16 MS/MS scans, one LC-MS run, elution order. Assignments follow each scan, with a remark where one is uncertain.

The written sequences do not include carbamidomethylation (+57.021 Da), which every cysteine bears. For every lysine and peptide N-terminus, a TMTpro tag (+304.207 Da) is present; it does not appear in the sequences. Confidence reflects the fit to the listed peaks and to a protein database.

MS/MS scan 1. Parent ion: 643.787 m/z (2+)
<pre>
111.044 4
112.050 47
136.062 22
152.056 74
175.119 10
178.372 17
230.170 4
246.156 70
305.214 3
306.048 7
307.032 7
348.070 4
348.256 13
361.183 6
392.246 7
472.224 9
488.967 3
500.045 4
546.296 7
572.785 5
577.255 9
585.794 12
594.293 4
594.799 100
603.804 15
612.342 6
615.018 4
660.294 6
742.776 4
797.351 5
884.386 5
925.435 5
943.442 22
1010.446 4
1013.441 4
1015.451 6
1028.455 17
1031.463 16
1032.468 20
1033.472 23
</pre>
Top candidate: SHT[Phospho]SEDAR - 0.95
Bond coverage: 6 of 7
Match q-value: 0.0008
Fragment assignments: y1 at 175.119, y2 at 246.156, tag ion at 305.214, y3 at 361.183, b1 at 392.246, y5 at 577.255, p-98^2 at 594.799, b3-98 at 612.342, y6-98 at 660.294, b4 at 797.351, b6-98 at 943.442

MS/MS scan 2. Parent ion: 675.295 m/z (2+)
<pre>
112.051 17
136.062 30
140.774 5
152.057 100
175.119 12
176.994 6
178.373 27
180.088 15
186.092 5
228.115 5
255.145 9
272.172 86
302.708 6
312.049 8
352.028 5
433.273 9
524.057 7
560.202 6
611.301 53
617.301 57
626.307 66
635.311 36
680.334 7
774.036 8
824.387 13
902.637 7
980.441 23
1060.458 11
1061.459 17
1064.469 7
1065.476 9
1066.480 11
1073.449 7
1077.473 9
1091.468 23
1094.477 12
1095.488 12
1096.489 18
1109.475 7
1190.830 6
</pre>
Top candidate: QSCSGSS[Phospho]PR - 0.95
Bond coverage: 5 of 8
Fragment assignments: y1 at 175.119, y2-17 at 255.145, y2 at 272.172, b1 at 433.273, p-98^2 at 626.307, b3 at 680.334, b5 at 824.387, b7-98 at 980.441

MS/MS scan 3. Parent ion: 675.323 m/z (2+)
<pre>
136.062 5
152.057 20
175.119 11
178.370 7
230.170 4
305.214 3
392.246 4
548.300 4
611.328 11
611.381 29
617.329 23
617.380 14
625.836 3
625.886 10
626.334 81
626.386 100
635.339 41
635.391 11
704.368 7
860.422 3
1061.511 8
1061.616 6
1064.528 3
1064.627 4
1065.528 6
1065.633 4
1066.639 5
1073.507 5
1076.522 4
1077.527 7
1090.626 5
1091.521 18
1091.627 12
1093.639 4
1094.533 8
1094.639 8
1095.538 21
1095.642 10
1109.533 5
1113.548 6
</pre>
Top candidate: SSS[Phospho]SGSLNAR - 0.45; or SS[Phospho]SSGSLNAR - 0.40; or none of these - 0.15
Positional isomers that this scan does not fully resolve.
Fragment assignments (top candidate): y1 at 175.119, tag ion at 305.214, b1 at 392.246, b3-98 at 548.300, y6 at 617.329, p-98^2 at 626.334, b4-98 at 635.339, y7 at 704.368, y9-98 at 860.422

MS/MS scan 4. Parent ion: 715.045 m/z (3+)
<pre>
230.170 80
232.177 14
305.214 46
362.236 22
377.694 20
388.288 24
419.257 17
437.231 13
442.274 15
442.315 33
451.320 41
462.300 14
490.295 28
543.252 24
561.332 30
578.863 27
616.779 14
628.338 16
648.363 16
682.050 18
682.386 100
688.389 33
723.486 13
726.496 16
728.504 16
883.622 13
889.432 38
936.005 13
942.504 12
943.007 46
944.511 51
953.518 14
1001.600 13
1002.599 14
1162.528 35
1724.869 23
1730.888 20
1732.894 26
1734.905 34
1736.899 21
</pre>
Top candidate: GGAASGS[Phospho]DSADKK - 0.90; or GGAAS[Phospho]GSDSADKK - 0.05
Positional isomers that this scan does not fully resolve.
Bond coverage: 8 of 12
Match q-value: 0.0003
Fragment assignments (top candidate): tag ion at 305.214, b1 at 362.236, b2 at 419.257, y2^2 at 442.315, y1 at 451.320, a3 at 462.300, b3 at 490.295, b4 at 561.332, y5^2 at 578.863, b5 at 648.363, p-98^3 at 682.386, y2 at 883.622, b8-98 at 889.432, b11-98 at 1162.528, y11 at 1724.869

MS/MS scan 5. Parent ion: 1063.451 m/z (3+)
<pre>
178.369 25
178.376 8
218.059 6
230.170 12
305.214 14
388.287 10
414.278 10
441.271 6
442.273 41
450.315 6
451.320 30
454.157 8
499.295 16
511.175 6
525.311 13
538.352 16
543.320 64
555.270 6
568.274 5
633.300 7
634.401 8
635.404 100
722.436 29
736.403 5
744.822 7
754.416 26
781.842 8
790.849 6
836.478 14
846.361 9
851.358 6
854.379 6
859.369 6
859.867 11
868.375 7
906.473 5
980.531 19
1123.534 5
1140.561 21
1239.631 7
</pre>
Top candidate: HTPNTS[Phospho]DNEGS[Phospho]DTEVCGSNSPSK - 0.40; or HTPNT[Phospho]S[Phospho]DNEGSDTEVCGSNSPSK - 0.20; or HTPNTS[Phospho]DNEGSDT[Phospho]EVCGSNSPSK - 0.15; or HTPNT[Phospho]SDNEGS[Phospho]DTEVCGSNSPSK - 0.10; or none of these - 0.15
Positional isomers that this scan does not fully resolve.
Fragment assignments (top candidate): int. CG at 218.059, tag ion at 305.214, a1 at 414.278, b1 at 442.273, y1 at 451.320, b2-18 at 525.311, y2 at 538.352, b2 at 543.320, y3 at 635.404, y4 at 722.436, b4-18 at 736.403, b4 at 754.416, y5 at 836.478, y7 at 980.531, y8-17 at 1123.534, y8 at 1140.561, y9 at 1239.631

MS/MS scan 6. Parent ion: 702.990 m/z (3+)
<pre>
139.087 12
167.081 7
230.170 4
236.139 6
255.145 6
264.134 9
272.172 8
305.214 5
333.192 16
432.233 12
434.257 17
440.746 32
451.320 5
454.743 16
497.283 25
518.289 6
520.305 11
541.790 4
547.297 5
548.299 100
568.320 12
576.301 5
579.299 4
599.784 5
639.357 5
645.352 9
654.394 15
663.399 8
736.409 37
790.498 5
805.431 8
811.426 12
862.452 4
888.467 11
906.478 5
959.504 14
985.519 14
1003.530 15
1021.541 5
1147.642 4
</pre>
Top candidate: ENPPS[Phospho]PPTS[Phospho]PAAPQPR - 0.95
Bond coverage: 9 of 15
Fragment assignments: y2-17 at 255.145, y2 at 272.172, tag ion at 305.214, b1 at 434.257, y4 at 497.283, a2 at 520.305, b2 at 548.299, y5 at 568.320, y11^2 at 599.784, y6 at 639.357, b3 at 645.352, y7 at 736.409, y8-98 at 805.431, b5-98 at 811.426, y9-98 at 906.478, y10-98 at 1003.530

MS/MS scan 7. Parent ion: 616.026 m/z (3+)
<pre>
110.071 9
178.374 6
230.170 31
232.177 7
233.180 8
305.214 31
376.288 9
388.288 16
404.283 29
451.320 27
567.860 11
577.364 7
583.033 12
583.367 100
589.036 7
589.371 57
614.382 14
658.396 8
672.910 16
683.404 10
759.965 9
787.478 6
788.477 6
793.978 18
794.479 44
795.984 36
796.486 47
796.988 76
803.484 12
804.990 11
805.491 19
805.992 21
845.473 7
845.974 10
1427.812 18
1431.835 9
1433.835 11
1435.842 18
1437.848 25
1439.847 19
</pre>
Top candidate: VTQKS[Phospho]YK - 0.85; or VT[Phospho]QKSYK - 0.15
Positional isomers that this scan does not fully resolve.
Bond coverage: 3 of 6
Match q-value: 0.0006
Fragment assignments (top candidate): tag ion at 305.214, a1 at 376.288, b1 at 404.283, y1 at 451.320, b5-98^2 at 567.860, p-98^3 at 583.367, y2 at 614.382, y6-98^2 at 672.910, y3-98 at 683.404

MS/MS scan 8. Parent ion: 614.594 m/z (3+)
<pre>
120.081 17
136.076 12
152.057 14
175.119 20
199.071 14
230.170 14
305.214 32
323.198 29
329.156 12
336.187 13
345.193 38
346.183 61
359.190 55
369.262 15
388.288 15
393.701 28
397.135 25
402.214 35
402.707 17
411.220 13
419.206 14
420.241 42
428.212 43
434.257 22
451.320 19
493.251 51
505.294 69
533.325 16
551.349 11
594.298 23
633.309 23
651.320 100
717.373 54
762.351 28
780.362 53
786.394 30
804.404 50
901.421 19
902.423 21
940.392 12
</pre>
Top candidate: DLS[Phospho]DSCEGTFGGGR - 0.95
Bond coverage: 9 of 13
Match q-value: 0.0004
Fragment assignments: Imm-F at 120.081, y1 at 175.119, tag ion at 305.214, y4-17 at 329.156, y4 at 346.183, b1 at 420.241, y5 at 493.251, b2 at 533.325, y6 at 594.298, y7-18 at 633.309, y7 at 651.320, b4-98 at 717.373, y8-18 at 762.351, y8 at 780.362, b5-98 at 804.404, y9 at 940.392

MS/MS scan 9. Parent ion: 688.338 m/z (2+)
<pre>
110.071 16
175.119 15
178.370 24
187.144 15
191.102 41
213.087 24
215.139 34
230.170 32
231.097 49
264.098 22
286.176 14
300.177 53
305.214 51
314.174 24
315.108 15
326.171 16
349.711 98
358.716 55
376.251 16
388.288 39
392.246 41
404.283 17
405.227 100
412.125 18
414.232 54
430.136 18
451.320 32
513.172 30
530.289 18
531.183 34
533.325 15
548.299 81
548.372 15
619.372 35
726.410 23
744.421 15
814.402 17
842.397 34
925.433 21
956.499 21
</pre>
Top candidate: SINPFGNS[Phospho]R - 0.90
Bond coverage: 4 of 8
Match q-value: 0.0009
Fragment assignments: y1 at 175.119, tag ion at 305.214, b1 at 392.246, y4 at 513.172, b3 at 619.372

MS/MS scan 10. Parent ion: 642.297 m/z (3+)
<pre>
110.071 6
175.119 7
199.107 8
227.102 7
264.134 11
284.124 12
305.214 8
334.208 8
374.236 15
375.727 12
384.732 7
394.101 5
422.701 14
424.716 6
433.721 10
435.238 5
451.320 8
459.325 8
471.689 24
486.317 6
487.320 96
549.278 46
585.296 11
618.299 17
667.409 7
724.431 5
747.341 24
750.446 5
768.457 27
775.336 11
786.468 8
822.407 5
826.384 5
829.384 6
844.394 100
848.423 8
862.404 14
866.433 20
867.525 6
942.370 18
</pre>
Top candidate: S[Phospho]LPTTVPES[Phospho]PNYR - 0.99
Bond coverage: 4 of 12
Fragment assignments: y1 at 175.119, int. PT at 199.107, int. PE at 227.102, tag ion at 305.214, int. PES[Phospho] at 394.101, y7-98^2 at 422.701, y7^2 at 471.689, b2-98 at 487.320, y4 at 549.278, b2 at 585.296, y5-98 at 618.299, y6-98 at 747.341, b5-98 at 786.468, y7-98 at 844.394, b5-18 at 866.433, y7 at 942.370

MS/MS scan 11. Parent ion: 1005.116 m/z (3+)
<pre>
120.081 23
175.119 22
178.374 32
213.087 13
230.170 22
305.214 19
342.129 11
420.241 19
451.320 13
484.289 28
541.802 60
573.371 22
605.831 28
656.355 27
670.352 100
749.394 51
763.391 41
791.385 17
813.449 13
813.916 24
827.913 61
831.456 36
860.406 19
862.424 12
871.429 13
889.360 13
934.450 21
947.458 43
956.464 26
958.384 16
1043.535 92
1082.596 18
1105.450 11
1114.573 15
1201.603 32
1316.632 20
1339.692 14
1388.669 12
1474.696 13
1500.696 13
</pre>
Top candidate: SSS[Phospho]NESFSSNQSADSAPDEETLALR - 0.40; or SS[Phospho]SNESFSSNQSADSAPDEETLALR - 0.35; or S[Phospho]SSNESFSSNQSADSAPDEETLALR - 0.10
Positional isomers that this scan does not fully resolve.
Fragment assignments (top candidate): Imm-F at 120.081, y1 at 175.119, tag ion at 305.214, int. PDE at 342.129, y5 at 573.371, b5-98 at 791.385, y7-18 at 813.449, y7 at 831.456, b5 at 889.360, b6-18 at 958.384, y9 at 1043.535, b7-18 at 1105.450, y10 at 1114.573, y11 at 1201.603, y12 at 1316.632, y14 at 1474.696

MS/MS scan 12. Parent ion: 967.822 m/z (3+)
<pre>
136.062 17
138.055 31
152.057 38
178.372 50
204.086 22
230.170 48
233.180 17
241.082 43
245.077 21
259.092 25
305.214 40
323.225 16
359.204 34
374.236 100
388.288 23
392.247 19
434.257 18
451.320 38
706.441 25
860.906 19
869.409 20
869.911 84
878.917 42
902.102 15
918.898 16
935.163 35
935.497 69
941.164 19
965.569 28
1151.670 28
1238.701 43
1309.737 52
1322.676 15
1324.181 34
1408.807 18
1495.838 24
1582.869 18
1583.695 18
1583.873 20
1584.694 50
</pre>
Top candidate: SPS[Phospho]ASSLSSMSSVASSVSSKPSR - 0.35; or SPSAS[Phospho]SLSSMSSVASSVSSKPSR - 0.25; or S[Phospho]PSASSLSSMSSVASSVSSKPSR - 0.15; or SPSASS[Phospho]LSSMSSVASSVSSKPSR - 0.05; or none of these - 0.20
Positional isomers that this scan does not fully resolve.
Fragment assignments (top candidate): tag ion at 305.214, y3 at 359.204, b1 at 392.247, int. VSSK at 706.441, p-98^3 at 935.163, p-98^3 13C at 935.497, y6 at 965.569, y8 at 1151.670, y9 at 1238.701, y10 at 1309.737, y11 at 1408.807, y12 at 1495.838, y13 at 1582.869, y13 13C at 1583.873

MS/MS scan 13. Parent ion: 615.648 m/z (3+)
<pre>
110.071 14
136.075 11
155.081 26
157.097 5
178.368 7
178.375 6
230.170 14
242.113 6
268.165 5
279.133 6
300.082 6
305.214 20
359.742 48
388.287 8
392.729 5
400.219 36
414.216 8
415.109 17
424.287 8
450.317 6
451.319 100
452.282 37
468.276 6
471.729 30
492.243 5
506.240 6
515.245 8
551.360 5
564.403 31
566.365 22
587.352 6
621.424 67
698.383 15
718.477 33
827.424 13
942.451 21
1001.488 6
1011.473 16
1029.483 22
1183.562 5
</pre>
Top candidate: FYT[Phospho]EDSPGLK - 0.99
Bond coverage: 5 of 9
Fragment assignments: Imm-Y at 136.075, int. PG at 155.081, int. SPG at 242.113, int. PGL at 268.165, tag ion at 305.214, y4^2 at 359.742, a1 at 424.287, y1 at 451.319, b1 at 452.282, y2 at 564.403, a2 at 587.352, y3 at 621.424, b3-98 at 698.383, y4 at 718.477, b4-98 at 827.424, b5-98 at 942.451, b6-98 at 1029.483, b8-98 at 1183.562

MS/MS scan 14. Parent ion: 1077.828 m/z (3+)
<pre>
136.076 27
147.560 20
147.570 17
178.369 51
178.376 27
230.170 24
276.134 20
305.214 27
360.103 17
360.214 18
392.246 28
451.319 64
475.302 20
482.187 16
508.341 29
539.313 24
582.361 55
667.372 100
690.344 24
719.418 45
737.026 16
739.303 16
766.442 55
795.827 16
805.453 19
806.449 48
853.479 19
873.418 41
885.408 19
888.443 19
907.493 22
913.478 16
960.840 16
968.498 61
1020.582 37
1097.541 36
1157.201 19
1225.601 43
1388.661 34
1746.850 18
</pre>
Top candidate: SFQVSDEQYPDAT[Phospho]DEDLTSHMK - 0.99
Bond coverage: 16 of 21
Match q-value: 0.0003
Fragment assignments: Imm-Y at 136.076, int. FQ at 276.134, tag ion at 305.214, int. DED at 360.103, y3^2 at 360.214, b1 at 392.246, y1 at 451.319, b2 at 539.313, y2 at 582.361, b3 at 667.372, y9^2 at 690.344, y3 at 719.418, b4 at 766.442, y4 at 806.449, b5 at 853.479, y13-98^2 at 873.418, y5 at 907.493, b6 at 968.498, y6 at 1020.582, b7 at 1097.541, b8 at 1225.601, b9 at 1388.661

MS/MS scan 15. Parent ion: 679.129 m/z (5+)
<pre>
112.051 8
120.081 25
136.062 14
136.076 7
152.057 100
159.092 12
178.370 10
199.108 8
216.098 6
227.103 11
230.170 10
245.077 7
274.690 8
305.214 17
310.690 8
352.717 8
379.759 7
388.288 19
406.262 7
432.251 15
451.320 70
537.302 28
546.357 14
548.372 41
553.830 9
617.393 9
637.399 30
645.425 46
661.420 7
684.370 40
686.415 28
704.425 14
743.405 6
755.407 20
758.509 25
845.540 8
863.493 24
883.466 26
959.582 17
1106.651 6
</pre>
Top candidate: TMFAQVES[Phospho]DDEESKNEPEWK - 0.50; or TMFAQVESDDEES[Phospho]KNEPEWK - 0.35
Positional isomers that this scan does not fully resolve.
Fragment assignments (top candidate): Imm-F at 120.081, Imm-W at 159.092, tag ion at 305.214, y2-17^2 at 310.690, b1 at 406.262, y4^2 at 432.251, y1 at 451.320, b2 at 537.302, y2 at 637.399, b3 at 684.370, b4 at 755.407, y4 at 863.493, b5 at 883.466

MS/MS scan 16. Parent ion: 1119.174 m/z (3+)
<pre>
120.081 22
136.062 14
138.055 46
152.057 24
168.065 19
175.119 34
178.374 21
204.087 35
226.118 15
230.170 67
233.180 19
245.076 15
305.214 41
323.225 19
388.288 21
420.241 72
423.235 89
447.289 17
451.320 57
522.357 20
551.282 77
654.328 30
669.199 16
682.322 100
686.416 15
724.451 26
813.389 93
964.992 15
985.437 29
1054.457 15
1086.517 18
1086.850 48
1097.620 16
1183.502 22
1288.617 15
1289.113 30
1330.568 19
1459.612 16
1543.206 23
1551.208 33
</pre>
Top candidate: DMMPQTTEQKEFES[Phospho]GDFQDFTR - 0.99
Bond coverage: 7 of 21
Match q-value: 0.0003
Fragment assignments: Imm-F at 120.081, y1 at 175.119, int. PQ at 226.118, tag ion at 305.214, b1 at 420.241, y3 at 423.235, b2 at 551.282, a3 at 654.328, b3 at 682.322, y6 at 813.389, y8 at 985.437, y9-98 at 1054.457, p-98^3 at 1086.517, p-98^3 13C at 1086.850, y10-98 at 1183.502, y19-98^2 at 1288.617, y19-98^2 13C at 1289.113, y11-98 at 1330.568, y12-98 at 1459.612

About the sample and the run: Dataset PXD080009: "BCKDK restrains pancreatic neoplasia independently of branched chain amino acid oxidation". The analysed material came from Mus musculus. Pancreas ground under liquid nitrogen, lysed with SDC, S-trap tryptic digestion, TMTpro 16-plex labelling, Fe-NTA phosphopeptide enrichment, nanoLC Orbitrap Fusion Lumos with FAIMS, DDA hrMS2. Recorded for this sample: material: pancreas tissue; extract: phosphopeptide enrichment (Fe-NTA). Proteolysis: trypsin. The measurements used Orbitrap Fusion Lumos as the mass spectrometer and HCD for fragmentation.